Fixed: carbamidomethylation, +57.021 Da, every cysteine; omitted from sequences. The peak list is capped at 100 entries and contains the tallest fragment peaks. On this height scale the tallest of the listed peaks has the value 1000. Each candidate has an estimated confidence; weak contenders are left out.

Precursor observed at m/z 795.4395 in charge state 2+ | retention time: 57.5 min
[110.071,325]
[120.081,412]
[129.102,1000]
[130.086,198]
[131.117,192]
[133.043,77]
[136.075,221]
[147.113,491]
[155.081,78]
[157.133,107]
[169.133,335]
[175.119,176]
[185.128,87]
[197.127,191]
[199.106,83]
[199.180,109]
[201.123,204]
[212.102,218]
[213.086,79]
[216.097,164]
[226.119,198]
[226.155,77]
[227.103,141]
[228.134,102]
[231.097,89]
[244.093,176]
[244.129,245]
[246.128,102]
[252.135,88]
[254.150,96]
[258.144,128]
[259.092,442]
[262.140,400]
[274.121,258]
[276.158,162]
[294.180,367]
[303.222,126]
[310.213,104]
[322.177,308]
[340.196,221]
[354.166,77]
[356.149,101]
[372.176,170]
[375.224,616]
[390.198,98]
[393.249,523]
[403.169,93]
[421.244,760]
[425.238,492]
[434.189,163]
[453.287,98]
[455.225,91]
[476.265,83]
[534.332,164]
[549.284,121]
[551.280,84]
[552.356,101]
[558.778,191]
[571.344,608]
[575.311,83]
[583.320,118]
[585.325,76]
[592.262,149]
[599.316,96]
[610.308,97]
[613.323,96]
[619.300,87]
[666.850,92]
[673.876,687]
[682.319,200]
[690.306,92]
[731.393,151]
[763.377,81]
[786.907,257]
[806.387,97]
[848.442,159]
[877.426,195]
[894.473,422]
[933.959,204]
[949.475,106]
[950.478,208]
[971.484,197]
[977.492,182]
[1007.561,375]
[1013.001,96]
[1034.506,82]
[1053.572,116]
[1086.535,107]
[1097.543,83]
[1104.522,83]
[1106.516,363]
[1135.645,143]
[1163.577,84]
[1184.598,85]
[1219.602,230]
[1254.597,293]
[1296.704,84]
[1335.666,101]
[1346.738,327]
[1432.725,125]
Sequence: KDPNKLVLCEVFK, firm
Modified residues: only the fixed ones; Calculated mass: 1588.8647 Da; Precursor error: -0.2 ppm; Bond coverage: 9 of 12; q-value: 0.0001; Protein match: Glutamine synthetase (GLUL, P15104); Location: 91-103; Precursor neutral mass: 1588.864 Da
Ions assigned: 120.081: imm. F | 129.102: y1-H2O | 130.086: y1-NH3 | 133.043: imm. C(cam) | 147.113: y1 | 226.119: b2-H2O | 227.103: b2-NH3 | 244.129: b2 | 294.180: y2 | 340.196: b6-NH3²⁺ | 393.249: y3 | 455.225: b4 | 583.320: b5 | 599.316: b10²⁺ | 673.876: y11²⁺ | 682.319: y5 | 731.393: y12²⁺ | 894.473: y7 | 1007.561: y8 | 1135.645: y9 | 1296.704: b11 | 1346.738: y11

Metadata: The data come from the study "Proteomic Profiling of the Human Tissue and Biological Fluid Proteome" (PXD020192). Sample source (organism): Homo sapiens. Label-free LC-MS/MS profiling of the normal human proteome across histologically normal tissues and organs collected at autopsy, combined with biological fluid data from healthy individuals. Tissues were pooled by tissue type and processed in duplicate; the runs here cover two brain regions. Experimental condition: material: medulla oblongata; clinical group: normal. Digestion enzyme: trypsin. Acquisition: HCD on Q Exactive HF.